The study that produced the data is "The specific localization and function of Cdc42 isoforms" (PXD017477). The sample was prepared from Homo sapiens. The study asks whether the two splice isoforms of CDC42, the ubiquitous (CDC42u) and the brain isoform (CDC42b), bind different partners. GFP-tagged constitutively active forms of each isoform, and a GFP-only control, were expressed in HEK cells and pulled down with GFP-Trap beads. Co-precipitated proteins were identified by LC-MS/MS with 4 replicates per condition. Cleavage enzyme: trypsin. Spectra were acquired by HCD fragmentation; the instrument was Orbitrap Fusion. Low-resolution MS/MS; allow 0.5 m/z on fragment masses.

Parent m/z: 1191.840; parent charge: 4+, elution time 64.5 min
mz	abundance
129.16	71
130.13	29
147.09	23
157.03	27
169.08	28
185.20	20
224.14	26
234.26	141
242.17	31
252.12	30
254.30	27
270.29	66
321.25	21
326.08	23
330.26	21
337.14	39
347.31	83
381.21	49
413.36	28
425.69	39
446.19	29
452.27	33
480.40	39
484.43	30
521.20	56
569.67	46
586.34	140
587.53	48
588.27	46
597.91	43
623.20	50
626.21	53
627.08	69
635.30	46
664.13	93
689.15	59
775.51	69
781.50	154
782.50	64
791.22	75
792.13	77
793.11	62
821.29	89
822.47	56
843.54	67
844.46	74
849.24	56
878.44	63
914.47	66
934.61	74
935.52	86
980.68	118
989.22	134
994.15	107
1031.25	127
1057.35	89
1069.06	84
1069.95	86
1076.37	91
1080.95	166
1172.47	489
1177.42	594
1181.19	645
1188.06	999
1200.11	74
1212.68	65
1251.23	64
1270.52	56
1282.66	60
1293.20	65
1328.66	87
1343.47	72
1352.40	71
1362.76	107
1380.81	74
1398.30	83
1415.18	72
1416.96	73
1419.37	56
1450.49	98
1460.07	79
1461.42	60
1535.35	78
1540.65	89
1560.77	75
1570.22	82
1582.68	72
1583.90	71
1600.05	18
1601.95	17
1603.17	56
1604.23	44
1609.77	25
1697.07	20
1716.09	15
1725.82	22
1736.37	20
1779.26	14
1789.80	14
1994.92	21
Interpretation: no reliable match